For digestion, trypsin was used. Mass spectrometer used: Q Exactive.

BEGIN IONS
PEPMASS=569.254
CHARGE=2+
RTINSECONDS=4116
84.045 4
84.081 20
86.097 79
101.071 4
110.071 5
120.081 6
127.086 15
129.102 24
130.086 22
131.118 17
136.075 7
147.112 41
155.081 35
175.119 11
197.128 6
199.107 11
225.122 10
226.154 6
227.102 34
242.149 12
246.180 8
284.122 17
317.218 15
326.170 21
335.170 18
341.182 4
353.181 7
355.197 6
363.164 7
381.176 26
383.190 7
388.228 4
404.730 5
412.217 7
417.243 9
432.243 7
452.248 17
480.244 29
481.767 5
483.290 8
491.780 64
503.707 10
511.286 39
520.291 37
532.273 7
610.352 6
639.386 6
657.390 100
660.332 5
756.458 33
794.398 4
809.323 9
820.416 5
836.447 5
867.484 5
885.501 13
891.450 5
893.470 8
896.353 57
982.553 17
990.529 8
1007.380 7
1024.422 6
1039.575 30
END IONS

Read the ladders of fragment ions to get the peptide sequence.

The uncharged mass of the precursor at m/z 569.254 (2+) is 1136.493 Da.

Stepping through the y ions from the C-terminus, beginning from water plus a proton (19.018):
y1 175.119: +156.101 = R
y3 417.243: +242.124 = perhaps E + L/I, or K + N (order unknown)
y4 532.273: +115.030 = D
y5 660.332: +128.059 = Q
y6 809.323: +148.991 = C(+45.99)
y7 896.353: +87.030 = S
y8 1024.422: +128.069 = Q
Gap from the last y ion to MH+: 113.08 = L/I

Partial sequence: LQSC(+45.99)QD[gap 242.124]R. Each L may be isoleucine.

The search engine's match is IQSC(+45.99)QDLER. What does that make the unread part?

LE weighs 242.127, for the gap of 242.124.
Total: 1136.495 Da calculated, 1136.493 Da from the precursor.

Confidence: 99%
Peak identities: 84.045 is imm E-H2O, 86.097 is imm L/I, 101.071 is imm Q, 175.119 is y1, 225.122 is b2-NH3, 242.149 is b2, 417.243 is y3, 503.707 is y8-H2O^2, 532.273 is y4, 660.332 is y5, 809.323 is y6, 896.353 is y7, 1007.380 is y8-NH3, 1024.422 is y8